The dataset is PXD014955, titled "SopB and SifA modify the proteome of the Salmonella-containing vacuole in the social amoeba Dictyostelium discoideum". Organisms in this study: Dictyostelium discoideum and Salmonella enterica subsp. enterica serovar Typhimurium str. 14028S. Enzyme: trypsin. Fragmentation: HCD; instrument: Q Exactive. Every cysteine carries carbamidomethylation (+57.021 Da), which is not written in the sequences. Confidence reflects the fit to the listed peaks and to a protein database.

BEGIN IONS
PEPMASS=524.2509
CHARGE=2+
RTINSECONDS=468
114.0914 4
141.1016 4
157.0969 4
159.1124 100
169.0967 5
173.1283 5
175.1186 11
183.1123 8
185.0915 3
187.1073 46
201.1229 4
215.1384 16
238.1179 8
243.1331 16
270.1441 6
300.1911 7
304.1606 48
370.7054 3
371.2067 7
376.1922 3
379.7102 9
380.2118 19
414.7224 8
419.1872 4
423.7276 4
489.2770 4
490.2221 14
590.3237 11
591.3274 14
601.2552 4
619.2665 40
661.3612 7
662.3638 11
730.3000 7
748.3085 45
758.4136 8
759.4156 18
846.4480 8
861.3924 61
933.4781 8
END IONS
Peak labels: 175.1186: y1 +R; 304.1606: y2 +E; 419.1872: y3 +D; 490.2221: y4 +A; 619.2665: y5 +E; 748.3085: y6 +E; 861.3924: y7 +L; 187.1073: b2 +SV; 300.1911: b3 +L; 601.2552: y5-H2O; 730.3000: y6-H2O; 169.0967: b2-H2O; 159.1124: a2; 215.1384: int LE-CO; 243.1331: int LE
Call: SVLEEADER, firm
Modifications: none
Chemical formula: C42H70N12O19
Theoretical neutral mass: 1046.4880 Da
Error: -0.7 ppm
Intensity explained: 69%
Cleavages seen: 7 of 8
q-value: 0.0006
Protein match: Myosin-2 heavy chain (mhcA, P08799)
Protein positions: 1465-1473
Species: Dictyostelium discoideum
Precursor neutral mass: 1046.487 Da
Probably mixed in: LSSPATLNSR (2+, m/z 523.28): 201.1229: b2; 376.1922: y3; 489.2770: y4; 590.3237: y5; 661.3612: y6; 758.4136: y7